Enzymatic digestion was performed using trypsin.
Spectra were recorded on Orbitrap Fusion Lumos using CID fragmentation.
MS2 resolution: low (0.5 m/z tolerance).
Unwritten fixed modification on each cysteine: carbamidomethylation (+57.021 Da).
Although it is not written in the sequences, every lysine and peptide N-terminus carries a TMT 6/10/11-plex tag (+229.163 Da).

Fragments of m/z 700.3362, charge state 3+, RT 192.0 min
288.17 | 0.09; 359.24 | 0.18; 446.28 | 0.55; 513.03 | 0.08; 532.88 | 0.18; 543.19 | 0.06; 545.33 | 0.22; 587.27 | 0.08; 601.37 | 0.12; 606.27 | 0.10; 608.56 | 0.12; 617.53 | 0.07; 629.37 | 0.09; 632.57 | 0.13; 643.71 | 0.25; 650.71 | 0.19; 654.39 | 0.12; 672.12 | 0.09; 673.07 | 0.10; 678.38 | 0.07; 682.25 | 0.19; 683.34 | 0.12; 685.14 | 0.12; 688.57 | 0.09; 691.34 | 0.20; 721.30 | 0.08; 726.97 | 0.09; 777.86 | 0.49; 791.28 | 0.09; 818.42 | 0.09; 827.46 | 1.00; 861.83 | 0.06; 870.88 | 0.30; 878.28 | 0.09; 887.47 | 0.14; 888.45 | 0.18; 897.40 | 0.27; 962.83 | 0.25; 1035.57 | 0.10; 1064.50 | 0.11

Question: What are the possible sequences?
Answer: ESSEESGEFDDLVSALR
Chance of being right: 99%

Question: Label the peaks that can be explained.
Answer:
288.17 → y2
359.24 → y3 or b1
446.28 → y4 or b2
532.88 → b8(2+)
545.33 → y5
606.27 → b9(2+)
721.30 → b11(2+)
777.86 → b12(2+)
791.28 → b5
818.42 → b13-H2O(2+) or y15-H2O(2+)
827.46 → y15(2+) or b13(2+)
870.88 → y16(2+) or b14(2+)
878.28 → b6
888.45 → y8
897.40 → b15-H2O(2+)
962.83 → b16(2+)
1035.57 → y9
1064.50 → b8